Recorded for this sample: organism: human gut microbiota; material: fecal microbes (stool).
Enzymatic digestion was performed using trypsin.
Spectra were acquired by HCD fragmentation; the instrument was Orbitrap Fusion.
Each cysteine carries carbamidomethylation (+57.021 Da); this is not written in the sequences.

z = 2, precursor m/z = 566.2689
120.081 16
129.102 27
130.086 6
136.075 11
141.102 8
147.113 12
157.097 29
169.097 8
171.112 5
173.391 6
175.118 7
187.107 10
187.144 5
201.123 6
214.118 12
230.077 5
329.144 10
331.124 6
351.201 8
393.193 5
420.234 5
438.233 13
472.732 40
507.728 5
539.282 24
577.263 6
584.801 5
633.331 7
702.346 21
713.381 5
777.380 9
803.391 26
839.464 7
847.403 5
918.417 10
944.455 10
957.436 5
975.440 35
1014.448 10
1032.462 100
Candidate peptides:
1. VGGDTYTSGFK [0.99]
PTMs: none
Molecular formula: C50H74N12O18
Calculated mass: 1130.5244 Da
Cleavages seen: 9 of 10
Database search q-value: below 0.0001
Order not shown by the fragments: G9-F10
Annotation:
120.081,immonium F
129.102,a2
130.086,y1-NH3
136.075,immonium Y
147.113,y1
157.097,b2
214.118,b3
230.077,int GGD
329.144,b4
331.124,int GGDT
351.201,y3
393.193,y7-H2O++
438.233,y4
507.728,y10-H2O++
539.282,y5
702.346,y6
803.391,y7
918.417,y8
957.436,y9-H2O
975.440,y9
1014.448,y10-H2O
1032.462,y10